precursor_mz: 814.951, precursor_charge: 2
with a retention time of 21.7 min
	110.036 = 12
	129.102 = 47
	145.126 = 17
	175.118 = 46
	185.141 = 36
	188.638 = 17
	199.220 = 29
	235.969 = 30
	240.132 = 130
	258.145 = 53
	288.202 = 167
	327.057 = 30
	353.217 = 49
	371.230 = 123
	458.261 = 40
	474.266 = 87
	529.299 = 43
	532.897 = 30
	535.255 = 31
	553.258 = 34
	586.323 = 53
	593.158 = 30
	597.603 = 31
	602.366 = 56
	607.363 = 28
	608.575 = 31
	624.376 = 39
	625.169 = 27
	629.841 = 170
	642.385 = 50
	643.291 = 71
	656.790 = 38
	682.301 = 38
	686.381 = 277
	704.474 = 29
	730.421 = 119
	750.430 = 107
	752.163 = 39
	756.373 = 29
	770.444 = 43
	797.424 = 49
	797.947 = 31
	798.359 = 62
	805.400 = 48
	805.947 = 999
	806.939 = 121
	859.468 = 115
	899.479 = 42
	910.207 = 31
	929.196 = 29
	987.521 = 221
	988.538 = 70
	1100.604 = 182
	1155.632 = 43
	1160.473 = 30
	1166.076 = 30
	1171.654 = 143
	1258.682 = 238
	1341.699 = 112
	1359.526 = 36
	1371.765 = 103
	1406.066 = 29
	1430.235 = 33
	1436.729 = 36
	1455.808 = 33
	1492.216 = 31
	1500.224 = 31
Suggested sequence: EKLSALQEQKGELR
Probability correct: 99%
Molecular formula: C69H121N21O24
Annotated peaks:
y(1)	175.118
b(2)-H2O	240.132
b(2)	258.145
y(2)	288.202
b(3)-H2O	353.217
b(3)	371.230
b(4)	458.261
y(4)	474.266
b(5)	529.299
y(10)^2	586.323
y(5)	602.366
b(6)-H2O	624.376
y(11)^2	629.841
b(6)	642.385
y(12)^2	686.381
y(6)	730.421
y(13)^2	750.430
b(7)	770.444
parent-H2O^2	805.947
y(7)	859.468
b(8)	899.479
y(8)	987.521
y(9)	1100.604
b(10)	1155.632
y(10)	1171.654
y(11)	1258.682
b(12)	1341.699
y(12)	1371.765

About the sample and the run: Conditions of this sample: run type: standard. Which fragmentation method? HCD. The peptides are synthetic standards.